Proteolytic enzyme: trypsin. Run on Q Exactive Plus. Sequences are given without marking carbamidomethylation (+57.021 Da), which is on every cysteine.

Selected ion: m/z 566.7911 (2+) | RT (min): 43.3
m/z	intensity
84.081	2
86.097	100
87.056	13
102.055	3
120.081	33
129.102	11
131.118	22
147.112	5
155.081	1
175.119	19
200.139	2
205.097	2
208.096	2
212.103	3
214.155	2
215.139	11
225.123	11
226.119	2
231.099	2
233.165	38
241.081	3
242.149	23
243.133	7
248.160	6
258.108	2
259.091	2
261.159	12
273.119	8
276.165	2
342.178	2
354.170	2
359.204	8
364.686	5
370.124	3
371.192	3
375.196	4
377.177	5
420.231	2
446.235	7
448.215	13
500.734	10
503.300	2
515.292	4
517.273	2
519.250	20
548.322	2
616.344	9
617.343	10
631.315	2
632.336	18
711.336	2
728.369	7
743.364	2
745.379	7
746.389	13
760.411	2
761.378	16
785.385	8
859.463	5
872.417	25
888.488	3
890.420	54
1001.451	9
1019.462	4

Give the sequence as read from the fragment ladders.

With m/z 566.7911 and charge 2+, the precursor has a neutral mass of 1131.568 Da.

y ladder (C-terminus first), start = water + proton (19.018):
y1 147.112: +128.094 = K
y3 375.196: +228.084 = a gap that could be M + P, or N + N
y4 446.235: +71.039 = A
y5 517.273: +71.038 = A
y6 631.315: +114.042 = N
y7 728.369: +97.054 = P
y8 785.385: +57.016 = G
Delta (MH+ - last y): 347.19 = unidentified residues

b series, N-terminal end first, starting from the mass of a proton (1.007):
b2 261.159: +260.152 = a gap that could be F + L/I
b 872.417: +611.258 = unidentified residues
Final b -> MH+ less water: 242.15 = a gap that could be K + N

Given the precursor mass, the b ion at 261.159 and the y ion at 785.385 break bonds that are 87.04 apart: S
Given the precursor mass, the b ion at 872.417 and the y ion at 375.196 break bonds that are 114.03 apart: N
Given the precursor mass, the b ion at 872.417 and the y ion at 147.112 break bonds that are 114.05 apart: N

From these steps alone: <gap 260.152>SGPNAANNK.

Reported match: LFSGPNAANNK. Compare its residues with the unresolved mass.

260.152 Da is LF, whose residues add up to 260.152.
The peptide's calculated mass is 1131.567 Da.

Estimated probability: 99%
Labelled peaks:
ion	m/z
Imm-L/I	86.10
a2	233.17
Imm-F	120.08
b9	872.42
Imm-N	87.06
b2	261.16
y1-H2O	129.10
y8	785.39
y7	728.37
y4	446.24
y7²⁺	364.69
y1	147.11
y3	375.20
y6	631.32
y5	517.27
Imm-K-NH3	84.08
y7-NH3	711.34